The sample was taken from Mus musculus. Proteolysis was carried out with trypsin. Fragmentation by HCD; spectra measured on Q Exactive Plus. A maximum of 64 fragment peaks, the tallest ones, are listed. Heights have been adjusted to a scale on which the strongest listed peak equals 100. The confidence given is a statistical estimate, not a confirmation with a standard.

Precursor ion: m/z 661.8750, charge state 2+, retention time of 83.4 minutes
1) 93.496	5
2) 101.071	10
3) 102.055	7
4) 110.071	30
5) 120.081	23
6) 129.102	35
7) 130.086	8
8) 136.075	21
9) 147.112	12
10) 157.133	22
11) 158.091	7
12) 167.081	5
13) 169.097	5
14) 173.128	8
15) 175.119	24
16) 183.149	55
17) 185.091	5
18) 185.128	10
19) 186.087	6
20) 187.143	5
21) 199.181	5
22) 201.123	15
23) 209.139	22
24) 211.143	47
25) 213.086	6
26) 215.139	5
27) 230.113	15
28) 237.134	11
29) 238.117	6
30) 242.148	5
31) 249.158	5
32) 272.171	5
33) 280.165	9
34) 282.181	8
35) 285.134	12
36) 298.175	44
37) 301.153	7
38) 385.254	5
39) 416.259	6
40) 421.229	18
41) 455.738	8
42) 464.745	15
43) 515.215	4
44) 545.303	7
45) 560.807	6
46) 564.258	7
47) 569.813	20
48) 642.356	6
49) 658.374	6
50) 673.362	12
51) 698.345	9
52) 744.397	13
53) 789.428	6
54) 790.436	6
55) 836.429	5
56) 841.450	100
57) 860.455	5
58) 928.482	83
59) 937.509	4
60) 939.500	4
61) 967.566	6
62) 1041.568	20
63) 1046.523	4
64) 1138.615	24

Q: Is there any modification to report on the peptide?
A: No, nothing to report.

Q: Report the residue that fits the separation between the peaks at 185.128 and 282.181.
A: The separation is 97.053, consistent with proline (P) at residue mass 97.053.

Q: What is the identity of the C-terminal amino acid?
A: Arginine (R).

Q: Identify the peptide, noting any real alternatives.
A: ALPLSPAQELQR (confident, 99%)

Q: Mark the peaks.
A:
101.07 imm. Q
102.06 imm. E
157.13 a2
158.09 y1-NH3
167.08 int SP-H2O
169.10 int PA
173.13 int LS-CO
175.12 y1
183.15 int LP-CO
185.09 int SP
185.13 b2
201.12 int LS
211.14 int LP
242.15 int LQ
280.17 int PLS-H2O
282.18 b3
298.18 int PLS
416.26 y3
421.23 y7++
455.74 y8-H2O++
464.75 y8++
545.30 y4
560.81 y10-H2O++
569.81 y10++
673.36 y5
744.40 y6
841.45 y7
928.48 y8
1041.57 y9
1138.62 y10

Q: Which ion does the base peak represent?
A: m/z 841.450 is assigned as y7, that is, the last 7 residues (PAQELQR), charge 1+.

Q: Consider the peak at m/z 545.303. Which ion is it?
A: The peak at m/z 545.303 is y4: the last 4 residues (ELQR), charge 1+.